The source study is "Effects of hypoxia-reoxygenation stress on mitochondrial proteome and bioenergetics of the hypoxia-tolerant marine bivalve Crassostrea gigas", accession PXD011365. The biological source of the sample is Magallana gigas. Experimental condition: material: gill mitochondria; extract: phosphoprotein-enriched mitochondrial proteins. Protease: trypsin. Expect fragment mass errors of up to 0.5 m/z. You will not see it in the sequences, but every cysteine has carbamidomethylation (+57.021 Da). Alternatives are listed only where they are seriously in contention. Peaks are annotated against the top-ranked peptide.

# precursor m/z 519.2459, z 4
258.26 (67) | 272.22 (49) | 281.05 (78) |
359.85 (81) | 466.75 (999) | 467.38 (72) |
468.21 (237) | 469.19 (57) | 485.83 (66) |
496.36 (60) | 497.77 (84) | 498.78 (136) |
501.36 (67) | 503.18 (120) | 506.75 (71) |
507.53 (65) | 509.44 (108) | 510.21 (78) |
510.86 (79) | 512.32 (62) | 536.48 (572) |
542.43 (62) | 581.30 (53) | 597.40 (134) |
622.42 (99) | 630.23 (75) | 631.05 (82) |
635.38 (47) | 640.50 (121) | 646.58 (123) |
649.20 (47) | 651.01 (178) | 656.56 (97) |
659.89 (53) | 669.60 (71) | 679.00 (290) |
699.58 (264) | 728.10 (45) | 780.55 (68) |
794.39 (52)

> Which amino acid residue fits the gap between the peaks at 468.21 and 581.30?
Taking the difference yields 113.09, in agreement with leucine or isoleucine (L/I), residue mass 113.08.

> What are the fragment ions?
y13^3+ (536.48); y11^2+ (679.00); b4 (468.21); y12^3+ (498.78); y10^2+ (597.40); y16^3+ (646.58); b11-H2O^2+ or y16-H2O^3+ (640.50); b6^2+ (359.85); y5 (630.23); b13^2+ (780.55); y4^2+ (258.26); b9^2+ (542.43); y8^2+ (496.36); b4 isotope (469.19); b5 (581.30); y2 (272.22); b11^2+ (649.20)

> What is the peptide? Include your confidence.
HNTDLHYSDLTFDDKPR
Confidence: very high